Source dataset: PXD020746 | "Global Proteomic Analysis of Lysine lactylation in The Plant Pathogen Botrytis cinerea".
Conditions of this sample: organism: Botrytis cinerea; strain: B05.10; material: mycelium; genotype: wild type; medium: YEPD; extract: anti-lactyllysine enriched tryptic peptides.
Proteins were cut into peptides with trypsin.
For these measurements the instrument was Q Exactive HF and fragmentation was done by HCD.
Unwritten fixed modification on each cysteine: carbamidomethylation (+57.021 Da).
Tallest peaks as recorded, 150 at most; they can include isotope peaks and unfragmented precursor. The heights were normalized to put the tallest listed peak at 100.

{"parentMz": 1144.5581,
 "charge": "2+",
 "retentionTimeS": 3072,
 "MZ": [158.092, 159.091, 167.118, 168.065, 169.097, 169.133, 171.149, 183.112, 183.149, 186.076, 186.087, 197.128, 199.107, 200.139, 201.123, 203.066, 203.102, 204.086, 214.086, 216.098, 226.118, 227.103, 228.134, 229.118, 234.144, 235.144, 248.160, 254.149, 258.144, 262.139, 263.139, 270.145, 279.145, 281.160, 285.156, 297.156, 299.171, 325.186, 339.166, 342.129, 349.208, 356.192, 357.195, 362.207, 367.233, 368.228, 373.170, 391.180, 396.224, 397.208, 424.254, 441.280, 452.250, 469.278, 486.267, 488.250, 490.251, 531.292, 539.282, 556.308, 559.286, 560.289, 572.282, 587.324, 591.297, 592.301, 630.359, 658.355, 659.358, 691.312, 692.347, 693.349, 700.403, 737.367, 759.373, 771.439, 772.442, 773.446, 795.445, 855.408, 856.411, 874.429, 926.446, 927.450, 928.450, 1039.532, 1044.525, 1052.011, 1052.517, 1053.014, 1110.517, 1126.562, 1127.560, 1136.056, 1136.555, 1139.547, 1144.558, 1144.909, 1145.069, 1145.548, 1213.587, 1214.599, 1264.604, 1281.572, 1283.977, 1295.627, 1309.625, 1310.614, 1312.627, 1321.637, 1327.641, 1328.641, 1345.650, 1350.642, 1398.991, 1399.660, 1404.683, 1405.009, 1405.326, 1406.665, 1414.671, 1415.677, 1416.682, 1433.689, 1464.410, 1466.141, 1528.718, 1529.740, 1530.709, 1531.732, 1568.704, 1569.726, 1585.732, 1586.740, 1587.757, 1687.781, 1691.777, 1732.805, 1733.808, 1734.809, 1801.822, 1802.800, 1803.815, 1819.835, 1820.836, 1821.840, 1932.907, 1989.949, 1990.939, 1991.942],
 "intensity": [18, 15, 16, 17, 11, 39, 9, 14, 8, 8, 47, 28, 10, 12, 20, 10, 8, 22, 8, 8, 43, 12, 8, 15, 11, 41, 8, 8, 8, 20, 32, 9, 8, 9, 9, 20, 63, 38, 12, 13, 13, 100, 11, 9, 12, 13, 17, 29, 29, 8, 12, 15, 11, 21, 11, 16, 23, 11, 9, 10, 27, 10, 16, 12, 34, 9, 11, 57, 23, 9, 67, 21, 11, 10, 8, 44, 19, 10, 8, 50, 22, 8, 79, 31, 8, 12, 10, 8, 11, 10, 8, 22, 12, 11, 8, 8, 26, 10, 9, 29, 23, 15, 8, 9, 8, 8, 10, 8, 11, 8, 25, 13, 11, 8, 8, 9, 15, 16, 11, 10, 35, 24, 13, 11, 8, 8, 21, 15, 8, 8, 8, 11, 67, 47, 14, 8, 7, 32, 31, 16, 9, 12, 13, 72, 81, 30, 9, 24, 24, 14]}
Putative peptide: NAIGISFGNSNSSIAYTTVEDK
Probability correct: 99%
Mods: none; Calculated mass: 2287.0968 Da; Error: +2.1 ppm; Intensity explained: 58%; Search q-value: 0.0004; Observed mass: 2287.102 Da; Order not shown by the fragments: N1-A2, D21-K22
Peak assignments: 158.092 -> a2 | 183.112 -> IS-H2O internal | 186.087 -> b2 | 201.123 -> IS internal | 203.102 -> TT internal | 229.118 -> VE internal | 258.144 -> GIS internal | 262.139 -> y2 | 281.160 -> b3-H2O | 299.171 -> b3 | 339.166 -> b4-NH3 | 356.192 -> b4 | 357.195 -> b4 iso1 | 373.170 -> y3-H2O | 391.180 -> y3 | 441.280 -> a5 | 452.250 -> b5-NH3 | 469.278 -> b5 | 490.251 -> y4 | 539.282 -> b6-NH3 | 556.308 -> b6 | 591.297 -> y5 | 592.301 -> y5 iso1 | 692.347 -> y6 | 693.349 -> y6 iso1 | 855.408 -> y7 | 856.411 -> y7 iso1 | 926.446 -> y8 | 927.450 -> y8 iso1 | 928.450 -> y8 iso2 | 1039.532 -> y9 | 1052.011 -> y20++ | 1052.517 -> y20++ iso1 | 1053.014 -> y20++ iso2 | 1126.562 -> y10 | 1127.560 -> y10 iso1 | 1144.558 -> p++ | 1145.069 -> p++ iso1 | 1213.587 -> y11 | 1214.599 -> y11 iso1 | 1309.625 -> y12-H2O | 1327.641 -> y12 | 1328.641 -> y12 iso1 | 1345.650 -> b14-NH3 | 1414.671 -> y13 | 1415.677 -> y13 iso1 | 1416.682 -> y13 iso2 | 1433.689 -> b15 | 1528.718 -> y14 | 1568.704 -> y15-NH3 | 1585.732 -> y15 | 1586.740 -> y15 iso1 | 1587.757 -> y15 iso2 | 1732.805 -> y16 | 1733.808 -> y16 iso1 | 1734.809 -> y16 iso2 | 1801.822 -> y17-H2O | 1802.800 -> y17-NH3 | 1803.815 -> y17-NH3 iso1 | 1819.835 -> y17 | 1820.836 -> y17 iso1 | 1821.840 -> y17 iso2 | 1932.907 -> y18 | 1989.949 -> y19 | 1990.939 -> y19 iso1 | 1991.942 -> y19 iso2